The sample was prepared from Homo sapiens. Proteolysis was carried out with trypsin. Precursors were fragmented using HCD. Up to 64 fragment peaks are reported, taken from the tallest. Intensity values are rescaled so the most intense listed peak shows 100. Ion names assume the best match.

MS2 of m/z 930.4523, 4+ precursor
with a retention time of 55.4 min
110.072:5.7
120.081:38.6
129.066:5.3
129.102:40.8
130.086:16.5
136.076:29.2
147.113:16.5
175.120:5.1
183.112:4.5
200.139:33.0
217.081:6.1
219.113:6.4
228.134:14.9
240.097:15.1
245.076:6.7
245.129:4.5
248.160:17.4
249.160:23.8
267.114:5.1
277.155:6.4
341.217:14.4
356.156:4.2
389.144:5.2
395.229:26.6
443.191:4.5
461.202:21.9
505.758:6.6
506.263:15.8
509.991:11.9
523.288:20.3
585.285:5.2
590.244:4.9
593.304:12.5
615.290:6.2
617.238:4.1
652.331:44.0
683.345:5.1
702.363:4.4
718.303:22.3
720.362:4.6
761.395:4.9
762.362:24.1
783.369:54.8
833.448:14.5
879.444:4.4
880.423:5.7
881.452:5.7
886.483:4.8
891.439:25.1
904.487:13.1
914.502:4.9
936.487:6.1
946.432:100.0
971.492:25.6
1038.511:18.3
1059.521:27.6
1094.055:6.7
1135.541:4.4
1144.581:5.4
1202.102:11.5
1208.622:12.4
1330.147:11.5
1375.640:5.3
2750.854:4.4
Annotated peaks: 147.113 -> y1 +K; 248.160 -> y2 +T; 395.229 -> y3 +F; 523.288 -> y4 +Q; 652.331 -> y5 +E; 783.369 -> y6 +M; 946.432 -> y7 +Y; 1059.521 -> y8 +L; 277.155 -> b2 +YL; 891.439 -> b8; 1038.511 -> b9 +F; 879.444 -> b16++; 971.492 -> b18++ +LA; 1330.147 -> b24++; 129.102 -> y1-H2O; 130.086 -> y1-NH3; 506.263 -> y4-NH3; 585.285 -> y9-H2O++; 249.160 -> a2; 217.081 -> internal-TD; 245.076 -> internal-DE; 245.129 -> internal-FP; 356.156 -> internal-PSGN; 461.202 -> internal-PFTD; 590.244 -> internal-PFTDE; 718.303 -> internal-PFTDEQ; 110.072 -> imm H; 120.081 -> imm F; 136.076 -> imm Y
Candidates: {"YLKPSGNMFPTIGDVHLAPFTDEQLYMEQFTK as its M+1 isotope": "strong, 90%"}
Mods: none
Chemical formula: C171H253N39O50S2
Taxon: Homo sapiens
Stretches of unproven order: Y1-L2, K3-M8, P10-H16, L17-A18, P19-Q24